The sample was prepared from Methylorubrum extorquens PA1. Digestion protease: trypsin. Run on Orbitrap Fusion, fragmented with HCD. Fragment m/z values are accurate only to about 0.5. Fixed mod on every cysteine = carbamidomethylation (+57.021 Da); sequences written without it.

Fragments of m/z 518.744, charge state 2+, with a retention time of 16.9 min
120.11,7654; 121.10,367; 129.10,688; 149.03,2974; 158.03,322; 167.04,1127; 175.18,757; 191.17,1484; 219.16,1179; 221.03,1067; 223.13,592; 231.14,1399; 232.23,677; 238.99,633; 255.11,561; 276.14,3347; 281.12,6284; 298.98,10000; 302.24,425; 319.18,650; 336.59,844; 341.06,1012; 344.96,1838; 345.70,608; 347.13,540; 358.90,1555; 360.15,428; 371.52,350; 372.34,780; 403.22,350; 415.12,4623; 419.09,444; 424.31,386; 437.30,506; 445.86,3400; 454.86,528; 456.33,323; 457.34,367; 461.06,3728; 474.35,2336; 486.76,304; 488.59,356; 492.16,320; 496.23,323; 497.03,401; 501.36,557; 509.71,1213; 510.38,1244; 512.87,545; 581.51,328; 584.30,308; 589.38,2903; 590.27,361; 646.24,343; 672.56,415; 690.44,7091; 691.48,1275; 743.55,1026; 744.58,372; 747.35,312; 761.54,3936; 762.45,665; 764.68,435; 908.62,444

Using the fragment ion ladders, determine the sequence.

The neutral mass is 1035.473 Da for the 2+ precursor at m/z 518.744.

y-ion series, C-terminus onward, starting at 19.018 (water plus a proton):
y1 175.18: +156.16 = R
y2 232.23: +57.05 = G
y3 360.15: +127.92 = K/Q
y4 474.35: +114.20 = N
y5 589.38: +115.03 = D
y6 690.44: +101.06 = T
y7 761.54: +71.10 = A
y8 908.62: +147.08 = F
Taking the last y ion from MH+ leaves 127.86 = possibly K/Q, or A + G

The b series is read from the N-terminus and starts from a proton (1.007):
b(n) 129.10: +128.09 = possibly K/Q, or A + G
b(n) 276.14: +147.04 = F

Reading, N- to C-terminus: (128.09 Da)FATDN(K/Q)GR (unresolved stretches are given as masses).

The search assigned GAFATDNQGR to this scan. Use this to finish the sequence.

GA accounts for the 128.09 gap (calc. 128.059).
Peptide mass: 1035.473 Da (calculated).

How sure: secure
Fragment matches: 120.11 (imm F), 129.10 (b2+), 175.18 (y1+), 232.23 (y2+), 276.14 (b3+), 319.18 (a4+), 360.15 (y3+), 454.86 (y8++), 456.33 (y4-H2O+), 457.34 (y4-NH3+), 474.35 (y4+), 509.71 (precursor-H2O++), 589.38 (y5+), 590.27 (y5+ isotope), 690.44 (y6+), 691.48 (y6+ isotope), 761.54 (y7+), 762.45 (y7+ isotope), 908.62 (y8+)